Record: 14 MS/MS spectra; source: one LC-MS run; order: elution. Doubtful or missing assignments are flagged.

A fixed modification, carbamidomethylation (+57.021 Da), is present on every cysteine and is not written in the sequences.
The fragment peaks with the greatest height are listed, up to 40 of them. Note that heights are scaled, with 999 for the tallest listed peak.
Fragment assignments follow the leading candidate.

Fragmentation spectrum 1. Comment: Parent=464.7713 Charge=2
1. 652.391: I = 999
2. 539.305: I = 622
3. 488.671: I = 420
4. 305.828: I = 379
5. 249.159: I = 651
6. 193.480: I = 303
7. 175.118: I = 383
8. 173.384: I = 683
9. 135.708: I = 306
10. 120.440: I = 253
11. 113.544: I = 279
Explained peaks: 175.12 (y1 +R), 539.31 (y4 +HNL), 652.39 (y5 +L), 249.16 (a2)
ID: YLLHNLR
Certainty: highly likely, 95%
Molecular formula: C43H69N13O10
Matched intensity: 50%
Cleavages seen: 3 of 6
Protein match: Hypoxanthine phosphoribosyltransferase (hpt, A0A0D8FUN1)
Organism: Ferrimicrobium acidiphilum
Neutral mass: 927.528 Da
Stretches of unproven order: Y1-L2, H4-L6

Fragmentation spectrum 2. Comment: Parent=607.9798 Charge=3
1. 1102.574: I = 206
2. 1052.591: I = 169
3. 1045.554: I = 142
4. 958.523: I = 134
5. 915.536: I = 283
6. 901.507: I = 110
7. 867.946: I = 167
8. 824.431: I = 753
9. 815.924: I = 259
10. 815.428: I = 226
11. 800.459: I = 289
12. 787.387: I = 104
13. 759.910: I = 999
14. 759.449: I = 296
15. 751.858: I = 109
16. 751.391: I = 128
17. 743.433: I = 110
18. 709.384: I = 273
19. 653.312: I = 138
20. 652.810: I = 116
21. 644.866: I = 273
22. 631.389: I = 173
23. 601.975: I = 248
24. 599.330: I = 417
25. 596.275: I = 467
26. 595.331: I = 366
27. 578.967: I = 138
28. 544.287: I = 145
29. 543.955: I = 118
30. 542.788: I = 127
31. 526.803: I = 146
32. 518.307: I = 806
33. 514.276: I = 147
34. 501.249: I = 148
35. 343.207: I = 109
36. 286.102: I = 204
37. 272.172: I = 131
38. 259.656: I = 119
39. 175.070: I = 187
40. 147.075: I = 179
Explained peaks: 518.31 (y4), 259.66 (y4^2), 631.39 (y5 +I), 759.45 (y6 +Q), 915.54 (y8 +GV), 1052.59 (y9 +H), 526.80 (y9^2), 595.33 (y10^2 +H), 644.87 (y11^2 +V), 709.38 (y12^2 +E), 759.91 (y13^2 +T), 824.43 (y14^2 +E), 867.95 (y15^2 +S), 578.97 (y15^3), 175.07 (b2 +SS), 596.28 (b11^2), 652.81 (b12^2 +I), 751.39 (y13-NH3^2), 815.43 (y14-H2O^2), 815.92 (y14-NH3^2), 286.10 (b3-H2O), 147.08 (a2), 601.98 (p-H2O^3), 653.31 (b12^2 M+1)
ID: SSETEVHHGVQIPVFR
Certainty: almost certain, 99%
Molecular formula: C80H124N24O25
Matched intensity: 74%
Cleavages seen: 11 of 15
Protein match: Phospho-2-dehydro-3-deoxyheptonate aldolase (aroH1, A0A0D8FY20)
Organism: Ferrimicrobium acidiphilum
Neutral mass: 1820.918 Da
Stretches of unproven order: G9-V10, P13-R16
Likely also present: IGSGTGSSLLAPR, 2+, precursor 608.34. Ions: 272.17 (y2), 343.21 (y3), 743.43 (y7), 800.46 (y8), 901.51 (y9), 958.52 (y10), 1045.55 (y11), 1102.57 (y12)

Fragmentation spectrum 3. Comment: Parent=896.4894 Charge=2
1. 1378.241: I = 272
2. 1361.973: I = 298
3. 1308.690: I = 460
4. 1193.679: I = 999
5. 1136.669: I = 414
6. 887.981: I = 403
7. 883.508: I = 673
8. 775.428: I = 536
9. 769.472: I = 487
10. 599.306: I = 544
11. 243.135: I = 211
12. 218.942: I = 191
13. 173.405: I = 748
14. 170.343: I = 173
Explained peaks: 769.47 (y7), 883.51 (y8 +N), 1136.67 (y11 +PGV), 1193.68 (y12 +G), 775.43 (y15^2 +LQD), 243.14 (b2 +LE), 599.31 (b5 +LQD), 887.98 (p-NH3^2)
ID: LELQDGPGVNPVNVGRK
Certainty: highly likely, 90%
Molecular formula: C77H130N24O25
Matched intensity: 67%
Cleavages seen: 5 of 16
Protein match: Glutathione-independent formaldehyde dehydrogenase (fdhA, A0A0D8FW21)
Organism: Ferrimicrobium acidiphilum
Neutral mass: 1790.964 Da
Stretches of unproven order: L1-E2, L3-D5, P7-V9, P11-K17

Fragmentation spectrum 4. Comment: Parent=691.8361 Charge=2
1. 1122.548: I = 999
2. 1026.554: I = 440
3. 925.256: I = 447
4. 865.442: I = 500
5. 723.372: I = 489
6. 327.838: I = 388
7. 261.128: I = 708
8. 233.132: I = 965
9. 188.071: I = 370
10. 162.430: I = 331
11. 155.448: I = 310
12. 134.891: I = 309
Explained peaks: 723.37 (y7), 865.44 (y9 +AA), 1122.55 (y11 +EQ), 261.13 (b2 +M[Oxidation]I), 233.13 (a2)
ID: M[Oxidation]IEQAAAM[Oxidation]IASSK
Certainty: highly likely, 90%
Molecular formula: C56H99N15O21S2
Matched intensity: 59%
Cleavages seen: 3 of 12
Protein match: Acetolactate synthase (ilvB1, A0A0D8FW45)
Organism: Ferrimicrobium acidiphilum
Neutral mass: 1381.658 Da
Stretches of unproven order: M1-I2, E3-Q4, A7-K13

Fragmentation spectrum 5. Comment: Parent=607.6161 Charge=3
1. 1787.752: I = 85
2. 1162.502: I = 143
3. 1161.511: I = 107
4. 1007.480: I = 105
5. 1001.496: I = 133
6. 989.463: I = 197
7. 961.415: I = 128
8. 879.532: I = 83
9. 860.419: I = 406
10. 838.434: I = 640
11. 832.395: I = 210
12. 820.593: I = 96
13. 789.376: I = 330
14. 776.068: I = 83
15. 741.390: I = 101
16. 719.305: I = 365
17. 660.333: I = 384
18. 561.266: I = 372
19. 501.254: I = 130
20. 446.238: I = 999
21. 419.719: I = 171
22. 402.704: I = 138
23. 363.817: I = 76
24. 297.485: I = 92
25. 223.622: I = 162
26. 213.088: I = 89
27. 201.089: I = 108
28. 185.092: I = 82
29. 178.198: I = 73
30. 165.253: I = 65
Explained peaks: 446.24 (y4), 223.62 (y4^2), 561.27 (y5 +D), 660.33 (y6 +V), 789.38 (y7 +E), 860.42 (y8 +A), 989.46 (y9 +E), 719.31 (b6), 832.40 (b7 +I), 1161.51 (b10 +EAE), 185.09 (int PS), 201.09 (int EA), 213.09 (int DP)
ID: ISKDDCIEAEVDPSSR
Certainty: highly likely, 90%
Molecular formula: C73H121N21O31S
Matched intensity: 62%
Cleavages seen: 7 of 15
Protein match: Uncharacterized protein (FEAC_18450, A0A0D8FTB9)
Organism: Ferrimicrobium acidiphilum
Neutral mass: 1819.826 Da
Stretches of unproven order: I1-C6, P13-R16

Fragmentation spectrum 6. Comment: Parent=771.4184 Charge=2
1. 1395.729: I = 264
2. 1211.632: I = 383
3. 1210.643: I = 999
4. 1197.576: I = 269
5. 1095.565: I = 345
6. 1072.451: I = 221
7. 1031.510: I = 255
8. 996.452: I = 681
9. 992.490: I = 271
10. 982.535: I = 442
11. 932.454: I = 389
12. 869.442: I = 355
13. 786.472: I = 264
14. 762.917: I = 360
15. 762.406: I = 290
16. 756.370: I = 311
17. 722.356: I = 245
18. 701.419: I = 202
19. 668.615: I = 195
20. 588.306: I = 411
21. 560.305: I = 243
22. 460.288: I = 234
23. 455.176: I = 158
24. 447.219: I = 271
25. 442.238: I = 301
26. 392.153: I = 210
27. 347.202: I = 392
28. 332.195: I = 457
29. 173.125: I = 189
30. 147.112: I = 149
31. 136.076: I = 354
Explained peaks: 147.11 (y1 +K), 332.20 (y3 +GQ), 447.22 (y4 +D), 560.31 (y5 +L), 786.47 (y7 +LI), 442.24 (b4), 756.37 (b7 +GQE), 869.44 (b8 +L), 982.54 (b9 +I), 1210.64 (b11 +LD), 1395.73 (b13 +GQ), 762.41 (p-H2O^2), 762.92 (p-NH3^2)
ID: GRIDGQELILDGQK
Certainty: almost certain, 99%
Molecular formula: C65H112N20O23
Matched intensity: 47%
Cleavages seen: 7 of 13
Protein match: Acryloyl-CoA reductase (NADH) (acrC, A0A0D8FYG6)
Organism: Ferrimicrobium acidiphilum
Neutral mass: 1540.822 Da
Stretches of unproven order: G1-D4, G5-E7, G12-Q13

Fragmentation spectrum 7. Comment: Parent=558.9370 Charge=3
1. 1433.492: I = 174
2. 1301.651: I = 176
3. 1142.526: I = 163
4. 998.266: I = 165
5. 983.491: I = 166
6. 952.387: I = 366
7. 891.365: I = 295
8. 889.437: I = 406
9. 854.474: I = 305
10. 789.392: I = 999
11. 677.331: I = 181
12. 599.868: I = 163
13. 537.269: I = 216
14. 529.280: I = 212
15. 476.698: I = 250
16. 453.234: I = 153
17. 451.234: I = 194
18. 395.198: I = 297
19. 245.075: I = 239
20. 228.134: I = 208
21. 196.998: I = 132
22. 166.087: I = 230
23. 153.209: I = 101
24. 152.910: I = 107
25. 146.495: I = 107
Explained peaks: 529.28 (y4), 789.39 (y6 +PY), 395.20 (y6^2), 453.23 (b4-H2O)
ID: EELVEASQPYEQPR
Certainty: about even, 60%
Neutral mass: 1673.789 Da

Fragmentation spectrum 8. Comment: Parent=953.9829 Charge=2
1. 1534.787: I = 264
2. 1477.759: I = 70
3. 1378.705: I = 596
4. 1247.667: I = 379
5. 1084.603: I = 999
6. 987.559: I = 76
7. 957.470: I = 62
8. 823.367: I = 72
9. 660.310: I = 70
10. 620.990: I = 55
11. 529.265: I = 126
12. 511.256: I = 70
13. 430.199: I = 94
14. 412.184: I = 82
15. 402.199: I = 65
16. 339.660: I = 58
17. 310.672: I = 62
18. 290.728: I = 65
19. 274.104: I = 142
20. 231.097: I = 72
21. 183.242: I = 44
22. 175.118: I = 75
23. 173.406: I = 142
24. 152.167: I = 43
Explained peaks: 175.12 (y1 +R), 987.56 (y9), 1084.60 (y10 +P), 1247.67 (y11 +Y), 1378.71 (y12 +M), 1477.76 (y13 +V), 1534.79 (y14 +G), 274.10 (b3 +TGD), 430.20 (b5 +VG), 529.27 (b6 +V), 660.31 (b7 +M), 823.37 (b8 +Y), 412.18 (b5-H2O), 511.26 (b6-H2O), 402.20 (a5)
ID: TGDVGVMYPSGVIELVDR
Certainty: highly likely, 90%
Molecular formula: C83H135N21O28S
Matched intensity: 84%
Cleavages seen: 8 of 17
Protein match: Long-chain-fatty-acid--CoA ligase (FEAC_00250, A0A0D8FY06)
Organism: Ferrimicrobium acidiphilum
Neutral mass: 1905.951 Da
Stretches of unproven order: T1-D3, S10-D17

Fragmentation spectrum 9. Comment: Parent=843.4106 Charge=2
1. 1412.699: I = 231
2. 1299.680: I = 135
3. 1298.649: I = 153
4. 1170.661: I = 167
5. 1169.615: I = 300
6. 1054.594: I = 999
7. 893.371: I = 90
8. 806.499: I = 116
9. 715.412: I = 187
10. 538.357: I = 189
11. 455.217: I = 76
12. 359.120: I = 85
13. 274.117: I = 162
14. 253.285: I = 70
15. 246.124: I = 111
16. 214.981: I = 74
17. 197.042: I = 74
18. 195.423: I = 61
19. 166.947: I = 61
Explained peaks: 715.41 (y6), 1054.59 (y9 +PLE), 1169.62 (y10 +D), 1298.65 (y11 +E), 1412.70 (y12 +N), 274.12 (b2 +SW), 246.12 (a2), 359.12 (int NED)
ID: SWNEDPLEDLIQAR
Certainty: highly likely, 90%
Molecular formula: C73H112N20O26
Matched intensity: 67%
Cleavages seen: 5 of 13
Protein match: DNA replication and repair protein RecF (recF, A0A0D8FU04)
Organism: Ferrimicrobium acidiphilum
Neutral mass: 1684.807 Da
Stretches of unproven order: S1-W2, P6-E8, D9-R14

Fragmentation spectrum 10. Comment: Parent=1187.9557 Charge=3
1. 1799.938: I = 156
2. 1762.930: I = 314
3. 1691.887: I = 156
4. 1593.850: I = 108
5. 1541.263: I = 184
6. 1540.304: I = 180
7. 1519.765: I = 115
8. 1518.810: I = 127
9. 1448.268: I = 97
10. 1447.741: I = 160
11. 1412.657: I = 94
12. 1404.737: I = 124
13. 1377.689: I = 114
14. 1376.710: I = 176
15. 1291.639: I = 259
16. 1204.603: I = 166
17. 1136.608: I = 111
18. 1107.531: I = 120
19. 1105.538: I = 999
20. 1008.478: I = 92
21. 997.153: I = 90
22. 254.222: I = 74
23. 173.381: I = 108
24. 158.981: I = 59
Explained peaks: 1008.48 (y9), 1105.54 (y10 +P), 1204.60 (y11 +V), 1291.64 (y12 +S), 1404.74 (y13 +L), 1799.94 (y17), 1691.89 (b18), 1762.93 (b19 +A)
ID: AVSLLNAAAGNGIAHTMVAPALNLSVPMWGLSGTEK
Certainty: about even, 60%
Neutral mass: 3560.845 Da

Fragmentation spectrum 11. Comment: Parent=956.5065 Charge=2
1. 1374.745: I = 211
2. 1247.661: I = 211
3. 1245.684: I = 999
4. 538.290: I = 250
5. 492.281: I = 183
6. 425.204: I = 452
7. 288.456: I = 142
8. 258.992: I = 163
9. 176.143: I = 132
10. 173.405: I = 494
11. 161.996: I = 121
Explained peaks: 1245.68 (y12), 1374.75 (y13 +E), 425.20 (b4), 538.29 (b5 +L)
ID: [Gln->pyro-Glu]-QALELEPANEVAGYLLAK
Certainty: about even, 60%
Neutral mass: 1910.998 Da

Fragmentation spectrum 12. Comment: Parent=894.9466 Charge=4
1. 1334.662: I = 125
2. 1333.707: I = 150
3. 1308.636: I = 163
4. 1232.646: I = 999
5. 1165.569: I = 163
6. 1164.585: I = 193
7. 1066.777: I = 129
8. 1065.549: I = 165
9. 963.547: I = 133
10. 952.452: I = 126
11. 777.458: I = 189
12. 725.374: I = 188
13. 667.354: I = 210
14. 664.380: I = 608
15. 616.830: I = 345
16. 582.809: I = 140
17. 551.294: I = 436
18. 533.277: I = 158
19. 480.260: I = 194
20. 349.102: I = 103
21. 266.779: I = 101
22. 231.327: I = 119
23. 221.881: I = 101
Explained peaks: 480.26 (y4), 551.29 (y5 +A), 664.38 (y6 +I), 777.46 (y7 +I), 963.55 (y8 +W), 1232.65 (y11 +PGD), 616.83 (y11^2), 1333.71 (y12 +T), 667.35 (y12^2), 952.45 (b9), 1065.55 (b10 +L), 533.28 (b10^2), 1164.59 (b11 +V), 582.81 (b11^2), 725.37 (b14^2 +GEV)
ID: SYPHVPGVDLVGEVVSDTSGTFTPGDWIIATGFR
Certainty: highly likely, 90%
Molecular formula: C163H242N40O51
Matched intensity: 81%
Cleavages seen: 11 of 33
Protein match: Acrylyl-CoA reductase AcuI (acuI, A0A0D8FSF4)
Organism: Ferrimicrobium acidiphilum
Neutral mass: 3575.757 Da
Stretches of unproven order: S1-D9, G12-V14, V15-F22, P24-D26, T31-R34

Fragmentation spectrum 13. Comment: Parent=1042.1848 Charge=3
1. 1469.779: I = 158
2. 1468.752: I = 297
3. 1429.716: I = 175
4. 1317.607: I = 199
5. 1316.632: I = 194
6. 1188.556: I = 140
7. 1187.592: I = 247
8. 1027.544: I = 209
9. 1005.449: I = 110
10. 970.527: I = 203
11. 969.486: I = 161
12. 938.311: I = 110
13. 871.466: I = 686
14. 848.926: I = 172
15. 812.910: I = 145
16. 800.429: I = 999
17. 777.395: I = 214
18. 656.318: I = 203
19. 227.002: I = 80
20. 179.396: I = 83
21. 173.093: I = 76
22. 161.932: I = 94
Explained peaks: 800.43 (y7), 871.47 (y8 +A), 970.53 (y9 +V), 1027.54 (y10 +G), 1187.59 (y11 +C), 1316.63 (y12 +E), 1429.72 (y13 +L), 656.32 (b7), 777.40 (y15-H2O^2), 812.91 (y16-H2O^2)
ID: IDAGDIAPTNLACAVAAALECGVAPEALQSR
Certainty: highly likely, 90%
Molecular formula: C131H218N38O46S2
Matched intensity: 66%
Cleavages seen: 8 of 30
Protein match: UDP-N-acetylmuramoyl-tripeptide--D-alanyl-D-alanine ligase (murF, A0A0D8FU40)
Organism: Ferrimicrobium acidiphilum
Neutral mass: 3123.533 Da
Stretches of unproven order: I1-A7, P8-A18, P25-R31

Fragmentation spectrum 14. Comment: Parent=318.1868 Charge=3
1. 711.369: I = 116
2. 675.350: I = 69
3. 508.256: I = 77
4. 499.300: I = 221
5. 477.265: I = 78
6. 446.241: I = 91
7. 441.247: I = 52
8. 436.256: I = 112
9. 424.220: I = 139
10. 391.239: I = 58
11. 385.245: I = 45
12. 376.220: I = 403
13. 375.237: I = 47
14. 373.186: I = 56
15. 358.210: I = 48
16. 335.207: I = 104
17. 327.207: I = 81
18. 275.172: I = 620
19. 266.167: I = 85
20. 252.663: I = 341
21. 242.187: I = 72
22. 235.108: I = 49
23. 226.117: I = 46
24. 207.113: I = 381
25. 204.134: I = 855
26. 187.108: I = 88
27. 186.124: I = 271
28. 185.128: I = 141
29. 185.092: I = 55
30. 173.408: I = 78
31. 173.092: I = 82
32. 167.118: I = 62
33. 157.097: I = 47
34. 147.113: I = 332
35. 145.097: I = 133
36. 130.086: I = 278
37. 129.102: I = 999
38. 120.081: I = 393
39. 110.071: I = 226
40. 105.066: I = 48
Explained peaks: 147.11 (y1 +K), 204.13 (y2 +G), 275.17 (y3 +A), 376.22 (y4 +T), 477.27 (y5 +T), 711.37 (y7 +SF), 242.19 (b2 +LK), 129.10 (y1-H2O), 130.09 (y1-NH3), 186.12 (y2-H2O), 187.11 (y2-NH3), 358.21 (y4-H2O), 145.10 (int TA-CO), 173.09 (int TA), 207.11 (int SF-CO), 235.11 (int SF), 120.08 (imm. F)
ID: LKSFTTAGK
Certainty: almost certain, 99%
Molecular formula: C43H73N11O13
Matched intensity: 69%
Cleavages seen: 6 of 8
Protein match: Periplasmic oligopeptide-binding protein (oppA, A0A0D8FXN5)
Organism: Ferrimicrobium acidiphilum
Neutral mass: 951.539 Da
Stretches of unproven order: L1-K2, S3-F4

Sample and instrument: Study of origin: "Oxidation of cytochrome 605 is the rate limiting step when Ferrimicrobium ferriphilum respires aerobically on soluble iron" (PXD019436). Derived from Ferrimicrobium acidiphilum DSM 19497. Conditions of this sample: strain: DSM 19497; material: cells. Proteins were subjected to digestion with trypsin. For these measurements the instrument was Orbitrap Fusion and fragmentation was done by HCD.